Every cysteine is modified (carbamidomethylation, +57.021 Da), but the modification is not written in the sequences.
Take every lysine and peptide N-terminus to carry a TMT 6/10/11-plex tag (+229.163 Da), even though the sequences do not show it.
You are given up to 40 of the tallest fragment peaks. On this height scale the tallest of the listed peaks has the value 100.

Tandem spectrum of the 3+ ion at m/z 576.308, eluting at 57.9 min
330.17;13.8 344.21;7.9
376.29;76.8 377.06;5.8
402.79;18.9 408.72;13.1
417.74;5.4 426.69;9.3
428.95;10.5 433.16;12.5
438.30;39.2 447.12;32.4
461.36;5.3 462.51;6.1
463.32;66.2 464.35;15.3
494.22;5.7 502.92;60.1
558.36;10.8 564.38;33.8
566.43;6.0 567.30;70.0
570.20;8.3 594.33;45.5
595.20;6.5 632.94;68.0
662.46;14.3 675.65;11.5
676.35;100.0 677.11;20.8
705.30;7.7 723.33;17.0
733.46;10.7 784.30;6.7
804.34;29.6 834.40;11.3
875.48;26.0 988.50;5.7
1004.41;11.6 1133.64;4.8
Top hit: EANFLAEEMSK, high
Mods: only the fixed ones
Molecular formula: C70[13C]8H125N15[15N]2O24S
Calculated mass: 1725.9013 Da
Cleavages seen: 6 of 10
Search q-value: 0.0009
What each peak is: 676.35: b10++, 376.29: y1, 567.30: b8++, 632.94: b9++, 463.32: y2, 502.92: b7++, 594.33: y3, 438.30: b6++, 804.34: b5, 875.48: b6, 402.79: b5++, 723.33: y4, 464.35: y2 M+1, 1004.41: b7, 834.40: y5-H2O, 558.36: b8-H2O++, 426.69: y5++, 570.20: p-H2O+++, 705.30: y4-H2O, 595.20: y3 M+1, 462.51: y6++, 417.74: y5-H2O++, 1133.64: b8

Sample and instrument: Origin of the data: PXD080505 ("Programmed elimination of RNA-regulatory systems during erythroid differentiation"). Species in the dataset: Homo sapiens and Mus musculus. Sample conditions: material: sorted blood reticulocytes; method: TMT multiplexed, SPS-MS3 with FAIMS; fraction: BPRP fraction 12. Protein cleavage by trypsin. Peptides were fragmented with CID. Expect fragment mass errors of up to 0.5 m/z.